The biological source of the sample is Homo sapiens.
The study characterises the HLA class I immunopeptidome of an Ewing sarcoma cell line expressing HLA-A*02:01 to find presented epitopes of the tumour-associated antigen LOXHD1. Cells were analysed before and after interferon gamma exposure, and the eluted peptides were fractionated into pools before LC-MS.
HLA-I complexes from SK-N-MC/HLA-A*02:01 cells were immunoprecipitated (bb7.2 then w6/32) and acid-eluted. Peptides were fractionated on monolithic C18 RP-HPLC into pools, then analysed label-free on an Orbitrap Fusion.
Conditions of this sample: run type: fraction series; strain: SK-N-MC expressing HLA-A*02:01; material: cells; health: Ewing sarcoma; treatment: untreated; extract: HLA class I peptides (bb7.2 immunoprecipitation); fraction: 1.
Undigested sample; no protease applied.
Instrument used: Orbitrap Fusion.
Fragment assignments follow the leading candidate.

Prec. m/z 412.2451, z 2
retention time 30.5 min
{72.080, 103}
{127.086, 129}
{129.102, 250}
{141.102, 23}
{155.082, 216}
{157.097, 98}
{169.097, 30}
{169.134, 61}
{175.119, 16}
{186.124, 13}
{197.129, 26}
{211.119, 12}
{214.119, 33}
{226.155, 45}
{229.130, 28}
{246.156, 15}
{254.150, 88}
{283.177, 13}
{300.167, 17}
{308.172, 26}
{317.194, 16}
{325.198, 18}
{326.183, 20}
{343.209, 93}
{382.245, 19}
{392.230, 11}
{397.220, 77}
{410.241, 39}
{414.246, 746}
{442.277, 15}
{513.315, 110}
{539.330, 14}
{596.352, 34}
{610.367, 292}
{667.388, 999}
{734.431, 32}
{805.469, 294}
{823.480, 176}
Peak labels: Imm-V = 72.08, internal-GP-CO = 127.09, a2 = 129.10, internal-PA-CO = 141.10, internal-GP = 155.08, b2 = 157.10, internal-PA = 169.10, internal-PV-CO = 169.13, a3 = 186.12, internal-PV = 197.13, b3 = 214.12, y2-NH3 = 229.13, y2 = 246.16, internal-VGP = 254.15, y3-NH3 = 300.17, y3 = 317.19, internal-PAR = 325.20, a5 = 382.25, b5-H2O = 392.23, y4-NH3 = 397.22, b5 = 410.24, y4 = 414.25, y5 = 513.32, y6 = 610.37, y7 = 667.39, b8 = 734.43, parent = 823.48
Plausible peptides:
1. GVGPVPARA	very strong
Molecular formula: C36H62N12O10; Theoretical neutral mass: 822.4712 Da; Error: +5.4 ppm; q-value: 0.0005; Protein match: T-cell immunomodulatory protein (ITFG1, Q8TB96); Position in protein: 25-33; Organism: Homo sapiens